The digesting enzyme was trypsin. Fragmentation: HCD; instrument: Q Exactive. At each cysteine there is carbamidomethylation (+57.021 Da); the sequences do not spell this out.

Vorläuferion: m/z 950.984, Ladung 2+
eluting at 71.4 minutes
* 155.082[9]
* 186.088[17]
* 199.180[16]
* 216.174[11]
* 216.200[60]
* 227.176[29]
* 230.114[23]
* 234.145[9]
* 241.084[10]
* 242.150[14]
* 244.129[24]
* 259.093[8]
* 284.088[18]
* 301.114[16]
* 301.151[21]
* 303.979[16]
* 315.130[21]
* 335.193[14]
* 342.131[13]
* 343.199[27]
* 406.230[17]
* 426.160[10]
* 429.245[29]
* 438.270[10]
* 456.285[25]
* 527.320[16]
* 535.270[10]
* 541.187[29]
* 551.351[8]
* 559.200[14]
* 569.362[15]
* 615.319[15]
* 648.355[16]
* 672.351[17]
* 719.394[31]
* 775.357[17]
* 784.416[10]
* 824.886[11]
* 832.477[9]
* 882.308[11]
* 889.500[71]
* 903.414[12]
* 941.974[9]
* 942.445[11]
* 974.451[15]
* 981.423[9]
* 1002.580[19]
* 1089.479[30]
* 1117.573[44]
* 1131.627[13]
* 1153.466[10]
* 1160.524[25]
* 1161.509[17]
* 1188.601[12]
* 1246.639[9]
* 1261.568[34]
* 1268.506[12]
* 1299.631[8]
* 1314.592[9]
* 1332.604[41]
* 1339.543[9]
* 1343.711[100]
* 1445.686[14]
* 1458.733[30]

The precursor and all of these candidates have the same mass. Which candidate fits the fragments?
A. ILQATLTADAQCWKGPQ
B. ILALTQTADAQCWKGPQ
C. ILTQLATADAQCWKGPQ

C, i.e. ILTQLATADAQCWKGPQ. The number of matched b and y ions is 12 for A, 11 for B and 15 for C.

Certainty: 99%
Fragment assignments: 199.18: a2; 227.18: b2; 244.13: y2; 301.15: y3; 315.13: DAQ internal; 343.20: LTQ internal; 429.25: y4; 438.27: b4-H2O; 456.29: b4; 551.35: b5-H2O; 569.36: b5; 615.32: y5; 775.36: y6; 903.41: y7; 941.97: precursor-H2O++; 974.45: y8; 1089.48: y9; 1160.52: y10; 1261.57: y11; 1314.59: y12-H2O; 1332.60: y12; 1445.69: y13
Probably co-isolated: EEGQDPDEIGIALEATSK/2 at m/z 951.46, with 234.15: y2; 259.09: b2; 335.19: y3; 406.23: y4; 535.27: y5; 559.20: b5; 648.36: y6; 719.39: y7; 832.48: y8; 889.50: y9; 1002.58: y10; 1131.63: y11; 1343.71: y13; 1458.73: y14